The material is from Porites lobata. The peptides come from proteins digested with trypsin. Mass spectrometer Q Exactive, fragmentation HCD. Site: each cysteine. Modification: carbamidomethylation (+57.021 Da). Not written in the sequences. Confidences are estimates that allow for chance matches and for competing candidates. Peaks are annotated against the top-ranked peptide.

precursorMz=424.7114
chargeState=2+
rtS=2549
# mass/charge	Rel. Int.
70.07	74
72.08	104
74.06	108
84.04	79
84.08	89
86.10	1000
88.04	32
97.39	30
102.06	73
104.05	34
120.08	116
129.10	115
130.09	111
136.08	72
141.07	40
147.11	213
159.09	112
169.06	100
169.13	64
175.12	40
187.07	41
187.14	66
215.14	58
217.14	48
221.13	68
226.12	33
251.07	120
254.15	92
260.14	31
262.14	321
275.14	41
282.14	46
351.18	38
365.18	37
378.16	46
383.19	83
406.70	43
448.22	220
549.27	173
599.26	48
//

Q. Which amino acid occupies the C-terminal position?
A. K, lysine.

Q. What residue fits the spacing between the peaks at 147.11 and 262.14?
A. The difference is 115.03, which corresponds to aspartate (D), residue mass 115.03.

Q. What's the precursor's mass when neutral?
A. 847.408 Da. Working: subtract the proton mass 1.00728 from the m/z, then multiply by 2.

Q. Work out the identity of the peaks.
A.
y1	147.11
y2	262.14
y3	448.22
y4	549.27
y4++	275.14
b2	187.07
y1-H2O	129.10
y1-NH3	130.09
y6-H2O++	351.18
b2-H2O	169.06
b3-H2O	282.14
b4-H2O	383.19
a1	102.06
internal LT-CO	187.14
internal LT	215.14
imm. T	74.06
imm. E-H2O	84.04
imm. K-NH3	84.08
imm. L/I	86.10
imm. D	88.04
imm. W	159.09

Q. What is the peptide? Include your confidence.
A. EGLTWDK (prob. 0.99)

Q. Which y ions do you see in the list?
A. y1, y2, y3 and y4.

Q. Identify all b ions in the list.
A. b2.

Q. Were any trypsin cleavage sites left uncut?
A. No site was missed.

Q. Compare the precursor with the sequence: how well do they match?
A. The error is +0.8 ppm relative to the theoretical m/z of 424.7111.